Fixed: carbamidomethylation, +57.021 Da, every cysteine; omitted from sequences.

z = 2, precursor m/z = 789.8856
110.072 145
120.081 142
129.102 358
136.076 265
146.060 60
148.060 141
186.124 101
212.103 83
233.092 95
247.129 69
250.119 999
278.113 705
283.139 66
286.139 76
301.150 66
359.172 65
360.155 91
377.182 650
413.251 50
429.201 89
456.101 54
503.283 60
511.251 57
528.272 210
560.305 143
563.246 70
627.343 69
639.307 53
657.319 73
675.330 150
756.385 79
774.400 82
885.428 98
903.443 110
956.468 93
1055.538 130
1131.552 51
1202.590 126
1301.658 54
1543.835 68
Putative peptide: NYVADIEVDGKQVE (0.99)
Modifications: none
Share of listed intensity explained: 73%
Bonds covered: 11 of 13
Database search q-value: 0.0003
Ions assigned: imm Y = 136.076; y1 = 148.060; internal-GK = 186.124; y2 = 247.129; a2 = 250.119; b2 = 278.113; internal-VAD = 286.139; internal-DGK = 301.150; b3-H2O = 359.172; b3-NH3 = 360.155; b3 = 377.182; internal-GKQV = 413.251; internal-ADIE = 429.201; y4 = 503.283; y5 = 560.305; b5 = 563.246; y6-H2O = 657.319; y6 = 675.330; y7-H2O = 756.385; y7 = 774.400; y8-H2O = 885.428; y8 = 903.443; y10 = 1131.552; y11 = 1202.590; y12 = 1301.658

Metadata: The sample was prepared from Homo sapiens. Experimental condition: strain: HEK 293T cells (expression host); material: purified recombinant Sgk3 protein; extract: GluC digest. Digestion of the proteins employed Glu-C. Spectrometer: Q Exactive. These are deconvoluted peaks, so an ion of higher charge, the precursor included, can appear at its 1+ m/z.